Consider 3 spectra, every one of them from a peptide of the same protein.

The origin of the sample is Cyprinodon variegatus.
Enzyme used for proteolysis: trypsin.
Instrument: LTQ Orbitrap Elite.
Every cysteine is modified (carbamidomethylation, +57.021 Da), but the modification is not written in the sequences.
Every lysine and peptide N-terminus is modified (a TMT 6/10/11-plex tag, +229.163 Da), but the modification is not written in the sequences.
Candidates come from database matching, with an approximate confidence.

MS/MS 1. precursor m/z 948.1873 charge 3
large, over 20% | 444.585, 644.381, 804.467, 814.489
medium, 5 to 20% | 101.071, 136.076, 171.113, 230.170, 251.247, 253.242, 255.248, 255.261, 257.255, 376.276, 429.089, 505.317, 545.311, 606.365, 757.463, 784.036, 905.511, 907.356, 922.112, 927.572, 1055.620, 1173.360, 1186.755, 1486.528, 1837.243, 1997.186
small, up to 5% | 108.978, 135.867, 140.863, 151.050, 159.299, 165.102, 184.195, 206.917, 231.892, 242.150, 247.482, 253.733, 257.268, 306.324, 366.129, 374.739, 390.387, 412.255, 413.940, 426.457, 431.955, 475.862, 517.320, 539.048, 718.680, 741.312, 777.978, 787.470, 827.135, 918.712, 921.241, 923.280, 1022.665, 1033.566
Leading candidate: DISVLGLQISDYYIQTPTTEK
Posterior probability: 0.99
Explained peaks: 101.071 is immonium Q, 136.076 is immonium Y, 230.170 is whole tag, 366.129 is int(SDY), 376.276 is y1, 412.255 is int(LGLQ), 505.317 is y2, 517.320 is a3, 545.311 is b3, 606.365 is y3, 644.381 is b4, 757.463 is b5, 804.467 is y5, 814.489 is b6, 905.511 is y6, 927.572 is b7, 1033.566 is y7, 1055.620 is b8

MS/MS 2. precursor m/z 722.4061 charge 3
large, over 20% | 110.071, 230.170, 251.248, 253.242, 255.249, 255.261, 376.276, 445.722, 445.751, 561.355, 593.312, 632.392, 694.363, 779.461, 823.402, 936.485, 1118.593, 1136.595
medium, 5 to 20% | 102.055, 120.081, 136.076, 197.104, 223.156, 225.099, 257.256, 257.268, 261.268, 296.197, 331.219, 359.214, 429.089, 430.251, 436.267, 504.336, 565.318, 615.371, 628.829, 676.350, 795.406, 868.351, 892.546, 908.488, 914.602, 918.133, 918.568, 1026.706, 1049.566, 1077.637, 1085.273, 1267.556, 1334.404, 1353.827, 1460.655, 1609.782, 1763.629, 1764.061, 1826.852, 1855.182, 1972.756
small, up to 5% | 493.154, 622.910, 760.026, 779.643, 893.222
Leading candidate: EAYTELISHIFAGQK
Posterior probability: 0.99
Explained peaks: 102.055 is immonium E, 110.071 is immonium H, 120.081 is immonium F, 136.076 is immonium Y, 197.104 is int(SH-CO), 225.099 is int(SH), 230.170 is whole tag, 331.219 is a1, 359.214 is b1, 376.276 is y1, 430.251 is b2, 504.336 is y2, 561.355 is y3, 565.318 is a3, 593.312 is b3, 615.371 is y9++, 632.392 is y4, 676.350 is b4-H2O, 694.363 is b4, 779.461 is y5, 795.406 is a5, 823.402 is b5, 892.546 is y6, 908.488 is a6, 936.485 is b6, 1049.566 is b7, 1118.593 is b8-H2O, 1136.595 is b8

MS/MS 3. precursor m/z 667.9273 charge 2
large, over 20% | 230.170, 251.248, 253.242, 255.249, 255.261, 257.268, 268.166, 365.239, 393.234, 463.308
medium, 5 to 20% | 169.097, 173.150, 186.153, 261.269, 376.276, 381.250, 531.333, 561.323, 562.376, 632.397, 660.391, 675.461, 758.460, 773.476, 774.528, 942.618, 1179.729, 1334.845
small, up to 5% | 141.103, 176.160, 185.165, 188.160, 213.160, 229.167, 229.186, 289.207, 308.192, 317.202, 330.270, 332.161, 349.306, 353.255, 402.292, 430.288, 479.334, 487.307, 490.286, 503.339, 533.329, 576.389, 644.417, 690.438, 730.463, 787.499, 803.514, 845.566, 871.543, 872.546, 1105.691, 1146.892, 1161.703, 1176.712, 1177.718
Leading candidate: YPAVLVSK
Posterior probability: 0.99
Explained peaks: 230.170 is whole tag, 268.166 is int(PAV), 365.239 is a1, 376.276 is y1, 381.250 is int(PAVL), 393.234 is b1, 463.308 is y2, 490.286 is b2, 533.329 is a3, 561.323 is b3, 562.376 is y3, 632.397 is a4, 660.391 is b4, 675.461 is y4, 773.476 is b5, 774.528 is y5, 845.566 is y6, 872.546 is b6, 942.618 is y7, 1334.845 is precursor
Probably co-isolated: SLTINISK [z=2] - 430.288 is b2, 531.333 is b3, 576.389 is y3, 644.417 is b4, 690.438 is y4, 758.460 is b5, 803.514 is y5, 871.543 is b6

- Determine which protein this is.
  Hexose-6-phosphate dehydrogenase (glucose 1-dehydrogenase) (A0A3Q2CHZ9).

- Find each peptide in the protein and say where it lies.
  YPAVLVSK (409-416), DISVLGLQISDYYIQTPTTEK (435-455), EAYTELISHIFAGQK (456-470).

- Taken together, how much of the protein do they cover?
  They account for 44 of the protein's 790 residues (6%).